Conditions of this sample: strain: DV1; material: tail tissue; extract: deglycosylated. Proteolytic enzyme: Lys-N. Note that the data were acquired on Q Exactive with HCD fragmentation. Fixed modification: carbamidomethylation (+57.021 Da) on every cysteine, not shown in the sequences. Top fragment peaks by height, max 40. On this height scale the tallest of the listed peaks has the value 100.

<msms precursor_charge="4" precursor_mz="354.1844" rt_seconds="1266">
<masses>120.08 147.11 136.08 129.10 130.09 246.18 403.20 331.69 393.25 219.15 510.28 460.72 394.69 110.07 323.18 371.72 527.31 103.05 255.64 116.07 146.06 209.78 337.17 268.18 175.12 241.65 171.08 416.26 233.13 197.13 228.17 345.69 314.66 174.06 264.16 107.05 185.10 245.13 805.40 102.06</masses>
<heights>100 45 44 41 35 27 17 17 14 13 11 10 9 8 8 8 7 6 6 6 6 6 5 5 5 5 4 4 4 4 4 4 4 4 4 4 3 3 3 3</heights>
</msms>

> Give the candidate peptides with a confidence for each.
KRQNYDDTFVK
Posterior probability: 0.99

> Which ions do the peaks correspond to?
120.08  F immonium
129.10  y1-H2O
130.09  y1-NH3
136.08  Y immonium
147.11  y1
197.13  y3^2
228.17  y2-H2O
246.18  y2
255.64  b4-NH3^2
264.16  b4^2
268.18  b2-NH3
337.17  b5-NH3^2
345.69  b5^2
393.25  y3
394.69  b6-NH3^2
403.20  b6^2
460.72  b7^2
510.28  b4-NH3
527.31  b4
805.40  b6

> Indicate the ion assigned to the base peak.
m/z: 120.08 | Ion: F immonium | Description: the immonium ion of phenylalanine